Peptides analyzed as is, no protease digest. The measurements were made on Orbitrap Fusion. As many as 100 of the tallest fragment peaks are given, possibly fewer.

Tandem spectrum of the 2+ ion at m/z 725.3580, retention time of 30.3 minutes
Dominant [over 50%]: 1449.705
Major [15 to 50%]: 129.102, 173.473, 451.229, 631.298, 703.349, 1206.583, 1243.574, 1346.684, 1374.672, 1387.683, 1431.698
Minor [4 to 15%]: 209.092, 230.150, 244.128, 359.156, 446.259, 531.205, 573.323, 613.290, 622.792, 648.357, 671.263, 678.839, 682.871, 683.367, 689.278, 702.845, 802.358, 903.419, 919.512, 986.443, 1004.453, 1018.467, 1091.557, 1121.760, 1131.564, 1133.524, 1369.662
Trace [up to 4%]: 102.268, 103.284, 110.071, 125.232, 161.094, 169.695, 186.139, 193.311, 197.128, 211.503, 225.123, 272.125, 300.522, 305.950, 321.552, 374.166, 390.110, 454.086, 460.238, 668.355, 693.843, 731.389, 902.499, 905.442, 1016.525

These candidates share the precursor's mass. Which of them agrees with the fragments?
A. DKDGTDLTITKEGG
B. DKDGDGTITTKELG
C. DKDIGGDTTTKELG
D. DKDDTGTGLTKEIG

B, that is, DKDGDGTITTKELG. Counting the matched b and y ions gives 5 for A, 13 for B, 11 for C and 9 for D.

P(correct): 0.99
Identified fragments:
* 1449.705 = precursor
* 1374.672 = b13
* 631.298 = b12(2+)
* 1346.684 = a13
* 1243.574 = b12-H2O
* 1206.583 = y12
* 802.358 = b8
* 531.205 = b5
* 1091.557 = y11
* 986.443 = b10-H2O
* 1004.453 = b10
* 919.512 = y9
* 689.278 = b7
* 648.357 = y6
* 446.259 = y4
* 678.839 = b13-H2O(2+)
* 622.792 = b12-NH3(2+)
* 671.263 = b7-H2O
* 359.156 = b3
* 244.128 = b2
* 1016.525 = y10-H2O
* 460.238 = TTKE internal